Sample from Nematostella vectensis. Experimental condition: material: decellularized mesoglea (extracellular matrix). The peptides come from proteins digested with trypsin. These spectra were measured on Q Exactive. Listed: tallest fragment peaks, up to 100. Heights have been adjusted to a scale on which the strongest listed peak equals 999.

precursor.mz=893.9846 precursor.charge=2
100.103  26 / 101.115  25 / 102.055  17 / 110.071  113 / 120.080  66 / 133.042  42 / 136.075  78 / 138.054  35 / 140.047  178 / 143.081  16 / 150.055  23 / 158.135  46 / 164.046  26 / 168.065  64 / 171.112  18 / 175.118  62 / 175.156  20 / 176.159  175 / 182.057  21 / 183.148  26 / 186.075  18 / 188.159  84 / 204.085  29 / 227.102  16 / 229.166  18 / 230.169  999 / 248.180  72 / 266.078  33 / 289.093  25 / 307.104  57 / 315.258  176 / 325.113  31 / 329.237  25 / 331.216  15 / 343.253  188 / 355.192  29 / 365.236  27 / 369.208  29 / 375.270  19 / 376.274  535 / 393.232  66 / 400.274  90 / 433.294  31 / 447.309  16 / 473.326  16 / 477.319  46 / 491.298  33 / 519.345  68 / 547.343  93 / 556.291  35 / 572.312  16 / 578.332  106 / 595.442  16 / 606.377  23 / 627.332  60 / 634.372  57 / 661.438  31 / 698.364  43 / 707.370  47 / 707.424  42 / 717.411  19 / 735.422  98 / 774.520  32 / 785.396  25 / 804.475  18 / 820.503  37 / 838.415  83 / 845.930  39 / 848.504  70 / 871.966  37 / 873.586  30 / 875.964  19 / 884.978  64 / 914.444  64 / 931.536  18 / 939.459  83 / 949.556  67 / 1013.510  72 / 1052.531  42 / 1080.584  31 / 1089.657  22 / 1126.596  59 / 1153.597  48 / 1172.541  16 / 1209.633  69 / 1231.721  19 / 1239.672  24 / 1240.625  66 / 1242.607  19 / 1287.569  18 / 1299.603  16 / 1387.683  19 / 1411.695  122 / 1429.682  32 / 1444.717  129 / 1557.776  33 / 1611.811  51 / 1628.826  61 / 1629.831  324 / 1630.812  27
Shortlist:
  (tmt)-IGFSTLTMESDK(tmt), 99%
Mods: a TMT 6/10/11-plex tag on the N-terminus and a TMT 6/10/11-plex tag on K12 | Calculated monoisotopic mass: 1785.9588 Da | Share of listed intensity explained: 54% | Backbone bonds with an ion: 11 of 11 | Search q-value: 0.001 | Source protein: Clathrin heavy chain (NEMVEDRAFT_v1g163153, A7RVC0) | Peptide ends: one end was not made by the enzyme
Labelled peaks:
376.274 → y1 +K(tmt)
491.298 → y2 +D
578.332 → y3 +S
707.370 → y4 +E
838.415 → y5 +M
939.459 → y6 +T
1153.597 → y8 +TL
1240.625 → y9 +S
1387.683 → y10 +F
1444.717 → y11 +G
343.253 → b1 +(tmt)-I
400.274 → b2 +G
547.343 → b3 +F
634.372 → b4 +S
735.422 → b5 +T
848.504 → b6 +L
949.556 → b7 +T
1080.584 → b8 +M
1209.633 → b9 +E
1411.695 → b11 +SD
717.411 → b5-H2O
931.536 → b7-H2O
315.258 → a1
519.345 → a3
606.377 → a4
707.424 → a5
884.978 → precursor-H2O++
102.055 → imm E
120.080 → imm F
230.169 → tag ion